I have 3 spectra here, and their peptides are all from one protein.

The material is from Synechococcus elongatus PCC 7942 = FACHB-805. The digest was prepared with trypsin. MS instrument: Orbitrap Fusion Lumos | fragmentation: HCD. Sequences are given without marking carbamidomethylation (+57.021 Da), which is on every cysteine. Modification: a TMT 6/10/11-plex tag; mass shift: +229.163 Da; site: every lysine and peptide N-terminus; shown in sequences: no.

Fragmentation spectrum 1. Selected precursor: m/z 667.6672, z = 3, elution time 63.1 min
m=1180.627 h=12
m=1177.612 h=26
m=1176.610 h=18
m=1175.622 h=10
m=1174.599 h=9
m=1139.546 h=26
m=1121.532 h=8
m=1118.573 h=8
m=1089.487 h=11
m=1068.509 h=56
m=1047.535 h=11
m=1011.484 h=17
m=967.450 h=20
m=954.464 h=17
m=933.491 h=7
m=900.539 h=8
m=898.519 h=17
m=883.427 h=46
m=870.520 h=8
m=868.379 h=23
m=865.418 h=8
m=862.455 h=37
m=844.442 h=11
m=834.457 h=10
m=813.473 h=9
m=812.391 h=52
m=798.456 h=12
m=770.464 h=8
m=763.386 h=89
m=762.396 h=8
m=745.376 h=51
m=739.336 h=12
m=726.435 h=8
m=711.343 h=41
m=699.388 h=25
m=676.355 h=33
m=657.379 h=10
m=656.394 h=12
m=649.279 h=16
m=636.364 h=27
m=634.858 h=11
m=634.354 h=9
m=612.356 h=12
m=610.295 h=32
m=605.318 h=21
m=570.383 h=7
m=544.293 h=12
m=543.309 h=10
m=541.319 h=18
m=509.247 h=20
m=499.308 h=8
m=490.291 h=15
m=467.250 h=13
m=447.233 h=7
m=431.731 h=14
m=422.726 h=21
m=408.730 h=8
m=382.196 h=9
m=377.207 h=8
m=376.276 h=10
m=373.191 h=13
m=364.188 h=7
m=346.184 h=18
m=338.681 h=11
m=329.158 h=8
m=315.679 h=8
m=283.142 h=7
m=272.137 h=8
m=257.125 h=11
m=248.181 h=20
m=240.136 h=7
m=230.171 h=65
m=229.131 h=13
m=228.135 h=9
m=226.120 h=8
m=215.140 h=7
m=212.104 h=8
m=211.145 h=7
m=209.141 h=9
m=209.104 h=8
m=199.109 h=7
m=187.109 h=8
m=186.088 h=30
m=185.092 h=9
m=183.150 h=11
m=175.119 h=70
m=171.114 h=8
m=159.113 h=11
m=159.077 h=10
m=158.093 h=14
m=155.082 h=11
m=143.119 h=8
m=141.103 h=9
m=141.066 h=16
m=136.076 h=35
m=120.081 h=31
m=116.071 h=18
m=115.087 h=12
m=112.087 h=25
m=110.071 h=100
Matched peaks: 175.12 = y1 +R, 346.18 = y3 +GN, 509.25 = y4 +Y, 610.30 = y5 +T, 711.34 = y6 +T, 812.39 = y7 +T, 883.43 = y8 +A, 954.46 = y9 +A, 1011.48 = y10 +G, 1068.51 = y11 +G, 1139.55 = y12 +A, 377.21 = b1 +M(ox), 490.29 = b2 +L, 605.32 = b3 +N(deam), 676.36 = b4 +A, 763.39 = b5 +S, 862.46 = b6 +V, 933.49 = b7 +A, 1047.54 = b9 +GG, 1118.57 = b10 +A, 158.09 = y1-NH3, 272.14 = y2-NH3, 329.16 = y3-NH3, 865.42 = y8-H2O, 1121.53 = y12-H2O, 541.32 = b3-CH4SO, 612.36 = b4-CH4SO, 699.39 = b5-CH4SO, 745.38 = b5-H2O, 798.46 = b6-CH4SO, 844.44 = b6-H2O, 834.46 = a6, 141.07 = internal-AS-H2O, 143.12 = internal-VA-CO, 159.08 = internal-AS, 159.11 = internal-SV-CO, 171.11 = internal-VA, 186.09 = internal-AGG, 187.11 = internal-SV, 228.14 = internal-VAG, 257.13 = internal-AGGA, 112.09 = imm. R-NH3, 136.08 = imm. Y, 230.17 = intact tag
Peptide call: M(ox)LN(deam)ASVAGGAATTTYGNR (0.99)

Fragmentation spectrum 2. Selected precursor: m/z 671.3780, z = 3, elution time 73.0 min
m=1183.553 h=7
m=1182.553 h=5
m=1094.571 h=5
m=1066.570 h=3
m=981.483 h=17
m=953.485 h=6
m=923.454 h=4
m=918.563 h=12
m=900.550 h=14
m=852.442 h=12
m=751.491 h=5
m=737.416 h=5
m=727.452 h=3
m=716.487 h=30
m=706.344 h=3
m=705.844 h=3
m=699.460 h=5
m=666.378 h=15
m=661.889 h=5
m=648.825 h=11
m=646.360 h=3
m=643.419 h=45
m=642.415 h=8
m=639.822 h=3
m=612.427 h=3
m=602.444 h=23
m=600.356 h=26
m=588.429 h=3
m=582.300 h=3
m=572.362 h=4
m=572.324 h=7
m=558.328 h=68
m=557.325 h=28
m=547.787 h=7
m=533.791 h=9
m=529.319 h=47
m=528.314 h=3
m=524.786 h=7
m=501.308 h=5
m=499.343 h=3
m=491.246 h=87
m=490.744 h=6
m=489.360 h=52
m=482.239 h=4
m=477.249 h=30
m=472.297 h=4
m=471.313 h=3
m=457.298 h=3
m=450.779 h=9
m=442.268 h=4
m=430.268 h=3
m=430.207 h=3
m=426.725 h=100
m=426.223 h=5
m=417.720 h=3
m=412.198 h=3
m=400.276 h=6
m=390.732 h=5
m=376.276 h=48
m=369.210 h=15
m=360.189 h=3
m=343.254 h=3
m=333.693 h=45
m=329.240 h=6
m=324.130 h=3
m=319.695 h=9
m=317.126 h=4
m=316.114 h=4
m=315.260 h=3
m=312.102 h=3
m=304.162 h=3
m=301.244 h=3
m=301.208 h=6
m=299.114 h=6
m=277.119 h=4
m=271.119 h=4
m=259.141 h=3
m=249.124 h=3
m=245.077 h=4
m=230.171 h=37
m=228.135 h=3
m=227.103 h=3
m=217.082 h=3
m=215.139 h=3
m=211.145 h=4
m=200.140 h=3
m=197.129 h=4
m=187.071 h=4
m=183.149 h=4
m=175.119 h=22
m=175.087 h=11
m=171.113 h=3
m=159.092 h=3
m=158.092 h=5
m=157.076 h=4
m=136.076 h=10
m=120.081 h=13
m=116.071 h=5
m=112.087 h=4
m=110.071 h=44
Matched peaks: 376.28 = y1 +K, 489.36 = y2 +L, 602.44 = y3 +L, 716.49 = y4 +N, 918.56 = y5 +W(ox), 329.24 = b1 +V, 400.28 = b2 +A, 529.32 = b3 +E, 666.38 = b4 +H, 333.69 = b4(2+), 737.42 = b5 +A, 369.21 = b5(2+), 852.44 = b6 +D, 426.73 = b6(2+), 981.48 = b7 +E, 491.25 = b7(2+), 1094.57 = b8 +I, 547.79 = b8(2+), 648.83 = b9(2+) +W(ox), 705.84 = b10(2+) +N, 699.46 = y4-NH3, 417.72 = b6-H2O(2+), 482.24 = b7-H2O(2+), 639.82 = b9-H2O(2+), 301.24 = a1, 953.49 = a7, 1066.57 = a8, 187.07 = internal-AD, 200.14 = internal-NL-CO, 217.08 = internal-DE-CO, 228.14 = internal-NL, 245.08 = internal-DE, 316.11 = internal-ADE, 317.13 = internal-W(ox)N, 324.13 = internal-HAD, 430.21 = internal-IW(ox)N, 110.07 = imm. H, 159.09 = imm. W, 230.17 = intact tag, 706.34 = b10(2+) 13C
Peptide call: VAEHADEIW(ox)NLLK (0.90)

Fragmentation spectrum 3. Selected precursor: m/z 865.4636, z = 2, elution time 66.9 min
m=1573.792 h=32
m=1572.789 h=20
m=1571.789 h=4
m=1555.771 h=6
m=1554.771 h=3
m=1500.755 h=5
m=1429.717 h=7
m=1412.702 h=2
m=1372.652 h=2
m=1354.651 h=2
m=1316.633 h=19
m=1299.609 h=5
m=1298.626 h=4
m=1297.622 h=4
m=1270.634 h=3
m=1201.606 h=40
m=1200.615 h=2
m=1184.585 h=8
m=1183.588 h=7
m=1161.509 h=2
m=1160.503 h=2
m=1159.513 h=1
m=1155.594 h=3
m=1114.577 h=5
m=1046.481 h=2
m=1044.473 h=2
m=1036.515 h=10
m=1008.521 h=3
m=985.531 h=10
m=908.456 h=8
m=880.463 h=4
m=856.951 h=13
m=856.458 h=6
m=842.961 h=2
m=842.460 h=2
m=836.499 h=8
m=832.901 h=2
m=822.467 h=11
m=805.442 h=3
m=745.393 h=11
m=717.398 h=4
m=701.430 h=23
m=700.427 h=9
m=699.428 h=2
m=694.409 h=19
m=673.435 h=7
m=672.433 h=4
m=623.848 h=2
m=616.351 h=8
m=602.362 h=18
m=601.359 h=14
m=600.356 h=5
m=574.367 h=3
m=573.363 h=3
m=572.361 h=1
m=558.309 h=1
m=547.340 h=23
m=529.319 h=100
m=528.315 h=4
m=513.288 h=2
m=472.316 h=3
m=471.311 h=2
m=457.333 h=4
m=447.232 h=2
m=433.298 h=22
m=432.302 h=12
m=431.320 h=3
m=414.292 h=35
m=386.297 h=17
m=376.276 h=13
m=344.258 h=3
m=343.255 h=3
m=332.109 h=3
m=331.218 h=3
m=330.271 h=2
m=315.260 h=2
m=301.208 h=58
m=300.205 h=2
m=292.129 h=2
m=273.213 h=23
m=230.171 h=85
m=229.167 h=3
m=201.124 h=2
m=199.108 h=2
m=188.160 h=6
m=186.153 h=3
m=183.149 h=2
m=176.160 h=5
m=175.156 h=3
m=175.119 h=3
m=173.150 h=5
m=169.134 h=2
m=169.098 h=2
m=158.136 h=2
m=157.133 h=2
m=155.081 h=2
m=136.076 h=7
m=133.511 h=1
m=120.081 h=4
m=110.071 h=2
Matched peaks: 376.28 = y1 +K, 433.30 = y2 +G, 547.34 = y3 +N, 694.41 = y4 +F, 822.47 = y5 +Q, 985.53 = y6 +Y, 1114.58 = y7 +E, 1201.61 = y8 +S, 1316.63 = y9 +N(deam), 1429.72 = y10 +I, 301.21 = b1 +A, 414.29 = b2 +I, 529.32 = b3 +N(deam), 616.35 = b4 +S, 745.39 = b5 +E, 908.46 = b6 +Y, 1036.52 = b7 +Q, 1183.59 = b8 +F, 1297.62 = b9 +N, 1354.65 = b10 +G, 805.44 = y5-NH3, 1184.59 = y8-NH3, 1298.63 = y9-H2O, 1299.61 = y9-NH3, 1412.70 = y10-NH3, 273.21 = a1, 386.30 = a2, 717.40 = a5, 880.46 = a6, 1008.52 = a7, 1155.59 = a8, 856.46 = p-H2O(2+), 856.95 = p-NH3(2+), 292.13 = internal-YQ, 332.11 = internal-N(deam)SE, 120.08 = imm. F, 136.08 = imm. Y, 230.17 = intact tag
Peptide call: AIN(deam)SEYQFNGK (0.99)

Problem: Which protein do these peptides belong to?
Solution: Ferredoxin--NADP reductase (Synpcc7942_0978, Q31PL1).

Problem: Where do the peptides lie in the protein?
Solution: MLNASVAGGAATTTYGNR (1-18), AINSEYQFNGK (276-286), VAEHADEIWNLLK (340-352).

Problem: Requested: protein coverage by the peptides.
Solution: They cover 10% of the protein, 42 of its 403 residues.